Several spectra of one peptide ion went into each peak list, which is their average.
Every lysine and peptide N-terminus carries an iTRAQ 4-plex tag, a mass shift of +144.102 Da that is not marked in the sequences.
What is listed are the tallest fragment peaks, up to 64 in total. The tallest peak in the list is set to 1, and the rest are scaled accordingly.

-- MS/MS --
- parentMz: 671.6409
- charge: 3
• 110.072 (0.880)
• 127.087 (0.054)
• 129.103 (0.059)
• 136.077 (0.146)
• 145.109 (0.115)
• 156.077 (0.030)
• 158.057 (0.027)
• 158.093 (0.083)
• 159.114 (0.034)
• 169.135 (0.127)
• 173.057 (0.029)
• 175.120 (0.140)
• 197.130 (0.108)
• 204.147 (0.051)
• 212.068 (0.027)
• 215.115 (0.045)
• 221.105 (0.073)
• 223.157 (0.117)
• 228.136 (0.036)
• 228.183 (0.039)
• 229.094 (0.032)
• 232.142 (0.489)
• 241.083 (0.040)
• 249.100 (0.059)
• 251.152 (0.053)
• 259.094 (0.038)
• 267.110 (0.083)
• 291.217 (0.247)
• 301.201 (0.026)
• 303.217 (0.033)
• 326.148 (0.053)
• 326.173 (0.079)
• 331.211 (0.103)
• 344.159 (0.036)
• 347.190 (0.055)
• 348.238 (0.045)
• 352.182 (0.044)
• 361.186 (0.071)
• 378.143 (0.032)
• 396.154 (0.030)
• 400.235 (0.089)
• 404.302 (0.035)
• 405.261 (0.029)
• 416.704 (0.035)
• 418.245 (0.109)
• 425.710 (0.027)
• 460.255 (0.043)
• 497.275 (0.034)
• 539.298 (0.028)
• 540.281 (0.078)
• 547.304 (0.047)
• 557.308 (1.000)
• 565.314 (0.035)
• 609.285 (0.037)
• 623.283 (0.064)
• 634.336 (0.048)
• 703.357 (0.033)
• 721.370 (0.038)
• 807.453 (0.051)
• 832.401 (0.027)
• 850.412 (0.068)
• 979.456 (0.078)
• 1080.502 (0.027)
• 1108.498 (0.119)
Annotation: 175.12 (y1 +R) | 361.19 (y3 +EG) | 460.26 (y4 +V) | 557.31 (y5 +P) | 807.45 (y7 +HI) | 232.14 (b1 +S) | 331.21 (b2 +V) | 418.25 (b3 +S) | 565.31 (b4 +F) | 158.09 (y1-17) | 215.12 (y2-17) | 344.16 (y3-17) | 539.30 (y5-18) | 540.28 (y5-17) | 400.24 (b3-18) | 547.30 (b4-18) | 634.34 (b5-98) | 721.37 (b6-98) | 850.41 (b7-98) | 979.46 (b8-98) | 1108.50 (b9-98) | 623.28 (b10-98^2) | 204.15 (a1) | 303.22 (a2) | 169.14 (int PV-28) | 197.13 (int PV) | 223.16 (int HI-28) | 241.08 (int EE-18) | 249.10 (int EH-18) | 251.15 (int HI) | 259.09 (int EE) | 267.11 (int EH) | 326.17 (int PVE) | 378.14 (int EEH-18) | 396.15 (int EEH) | 110.07 (Imm-H) | 145.11 (whole tag)
Assignment: SVSFS[Phospho]SEEEHIPVEGR [0.65] / SVSFSS[Phospho]EEEHIPVEGR [0.30]
The site of the modification is ambiguous.

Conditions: Taxon: Plasmodium falciparum. Fragmentation: HCD.